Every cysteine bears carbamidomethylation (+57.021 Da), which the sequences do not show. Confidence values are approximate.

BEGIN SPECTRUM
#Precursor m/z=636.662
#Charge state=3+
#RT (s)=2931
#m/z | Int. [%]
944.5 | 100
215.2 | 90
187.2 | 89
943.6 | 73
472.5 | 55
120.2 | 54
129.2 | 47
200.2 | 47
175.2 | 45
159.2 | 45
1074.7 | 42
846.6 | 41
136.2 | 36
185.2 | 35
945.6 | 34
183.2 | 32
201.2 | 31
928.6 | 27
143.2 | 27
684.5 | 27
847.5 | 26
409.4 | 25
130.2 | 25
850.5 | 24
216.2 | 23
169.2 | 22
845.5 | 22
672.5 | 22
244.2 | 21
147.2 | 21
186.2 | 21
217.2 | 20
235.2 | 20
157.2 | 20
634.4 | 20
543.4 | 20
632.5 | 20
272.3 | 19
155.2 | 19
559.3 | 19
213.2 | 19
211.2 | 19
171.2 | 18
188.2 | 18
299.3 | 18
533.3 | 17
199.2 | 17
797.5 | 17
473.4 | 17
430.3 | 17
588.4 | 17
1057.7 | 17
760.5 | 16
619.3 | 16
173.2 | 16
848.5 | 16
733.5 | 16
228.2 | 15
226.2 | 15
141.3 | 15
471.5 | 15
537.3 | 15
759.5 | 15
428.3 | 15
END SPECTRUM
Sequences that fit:
1. AAISSCELLLSETSGTLR, 0.85
2. something else, 0.15
PTMs: only the fixed ones
Molecular formula: C79H138N22O30S
Calculated mass: 1906.9670 Da
Bonds covered: 7 of 17
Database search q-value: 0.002
Organism: Escherichia coli
Neutral mass: 1906.964 Da
Ions assigned:
y1: 175.2
y5: 533.3
y6: 634.4
y8: 850.5
b2: 143.2
b5: 430.3
b15^2: 760.5
y1-H2O: 157.2
y4-H2O: 428.3
a3: 228.2

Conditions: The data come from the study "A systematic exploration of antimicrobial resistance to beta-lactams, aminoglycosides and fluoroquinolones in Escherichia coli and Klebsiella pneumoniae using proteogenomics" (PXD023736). Organism: Escherichia coli. Sample details: material: cell pellet; medium: Mueller-Hinton II broth; time: overnight culture. Protein cleavage by trypsin. MS2 spectra: HCD, acquired on Orbitrap Fusion Lumos. Fragment masses are of low resolution, good to about 0.5 m/z.